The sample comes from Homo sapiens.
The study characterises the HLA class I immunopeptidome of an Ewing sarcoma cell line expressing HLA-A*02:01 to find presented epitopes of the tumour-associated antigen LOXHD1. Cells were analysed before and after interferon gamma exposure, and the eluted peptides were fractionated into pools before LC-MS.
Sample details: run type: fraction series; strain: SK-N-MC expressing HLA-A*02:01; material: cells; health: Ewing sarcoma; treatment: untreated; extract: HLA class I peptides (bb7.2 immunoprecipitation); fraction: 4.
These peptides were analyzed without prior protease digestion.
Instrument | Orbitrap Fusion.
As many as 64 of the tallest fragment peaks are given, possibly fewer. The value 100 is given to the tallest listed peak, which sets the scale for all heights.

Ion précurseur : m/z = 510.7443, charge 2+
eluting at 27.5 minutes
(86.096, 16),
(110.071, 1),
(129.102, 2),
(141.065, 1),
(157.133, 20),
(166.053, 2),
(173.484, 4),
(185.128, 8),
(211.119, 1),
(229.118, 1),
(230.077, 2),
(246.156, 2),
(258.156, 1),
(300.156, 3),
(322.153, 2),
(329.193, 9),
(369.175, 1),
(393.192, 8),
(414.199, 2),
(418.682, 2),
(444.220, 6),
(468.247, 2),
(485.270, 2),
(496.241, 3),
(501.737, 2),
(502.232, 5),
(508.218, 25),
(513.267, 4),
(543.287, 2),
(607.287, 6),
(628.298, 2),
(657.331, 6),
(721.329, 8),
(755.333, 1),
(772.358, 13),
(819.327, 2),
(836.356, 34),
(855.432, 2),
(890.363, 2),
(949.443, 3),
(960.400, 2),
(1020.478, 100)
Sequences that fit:
  ALDNVDARM(ox)	firm
Mods: oxidation on M9 | Molecular formula: C40H69N13O16S | Monoisotopic mass: 1019.4706 Da | Mass error: +3.4 ppm | Bond coverage: 8 of 8 | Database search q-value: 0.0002 | Protein's organism: Homo sapiens
Fragment matches: Imm-L/I (86.10) | a(2)+ (157.13) | y(1)+ (166.05) | b(2)+ (185.13) | int. LD (229.12) | int. DN (230.08) | y(2)-CH4SO+ (258.16) | b(3)+ (300.16) | y(2)+ (322.15) | y(3)-CH4SO+ (329.19) | y(3)+ (393.19) | b(4)+ (414.20) | y(7)++ (418.68) | y(4)-CH4SO+ (444.22) | a(5)+ (485.27) | b(5)-NH3+ (496.24) | p-H2O++ (501.74) | p-NH3++ (502.23) | y(4)+ (508.22) | b(5)+ (513.27) | y(5)-CH4SO+ (543.29) | y(5)+ (607.29) | b(6)+ (628.30) | y(6)-CH4SO+ (657.33) | y(6)+ (721.33) | y(7)-CH4SO+ (772.36) | y(7)-NH3+ (819.33) | y(7)+ (836.36) | b(8)+ (855.43) | y(8)+ (949.44) | p+ (1020.48)